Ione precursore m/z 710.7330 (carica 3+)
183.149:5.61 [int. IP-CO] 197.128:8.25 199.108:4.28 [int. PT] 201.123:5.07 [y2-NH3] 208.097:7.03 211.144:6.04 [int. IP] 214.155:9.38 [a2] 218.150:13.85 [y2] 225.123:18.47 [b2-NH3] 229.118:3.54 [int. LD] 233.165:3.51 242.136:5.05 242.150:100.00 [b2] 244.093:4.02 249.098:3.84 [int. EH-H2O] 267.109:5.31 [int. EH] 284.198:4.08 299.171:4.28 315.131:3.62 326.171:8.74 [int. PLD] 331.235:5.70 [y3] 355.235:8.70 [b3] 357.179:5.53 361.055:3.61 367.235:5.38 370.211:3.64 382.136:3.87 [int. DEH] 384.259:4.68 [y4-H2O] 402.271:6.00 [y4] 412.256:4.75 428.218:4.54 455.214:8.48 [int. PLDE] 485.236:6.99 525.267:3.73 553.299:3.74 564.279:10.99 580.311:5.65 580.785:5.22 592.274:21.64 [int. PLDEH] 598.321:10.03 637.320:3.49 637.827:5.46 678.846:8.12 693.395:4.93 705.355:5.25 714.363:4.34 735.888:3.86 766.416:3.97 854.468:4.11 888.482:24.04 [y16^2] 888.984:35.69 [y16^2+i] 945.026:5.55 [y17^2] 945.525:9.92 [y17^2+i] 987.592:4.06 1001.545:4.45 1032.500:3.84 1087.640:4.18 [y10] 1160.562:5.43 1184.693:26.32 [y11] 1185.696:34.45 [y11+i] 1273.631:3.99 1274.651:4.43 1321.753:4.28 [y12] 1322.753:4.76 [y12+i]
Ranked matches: {"IQIPLDEHPTIEQLTALAK": "90%"}
Modifications: none
Error: +1.9 ppm
Explained intensity: 68%
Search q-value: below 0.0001
Source protein: Citrate lyase, subunit1 (CT1089, Q8KDG1)
Order not shown by the fragments: I1-Q2, P4-E7, T10-T15, A18-K19

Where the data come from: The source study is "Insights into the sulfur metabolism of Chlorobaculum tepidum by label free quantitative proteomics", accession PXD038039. Sampled organism(s): Chlorobaculum tepidum TLS. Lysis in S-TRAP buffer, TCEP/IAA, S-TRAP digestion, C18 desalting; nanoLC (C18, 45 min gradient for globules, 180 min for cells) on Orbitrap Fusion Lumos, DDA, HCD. Protease: trypsin. Fragmentation was carried out by HCD.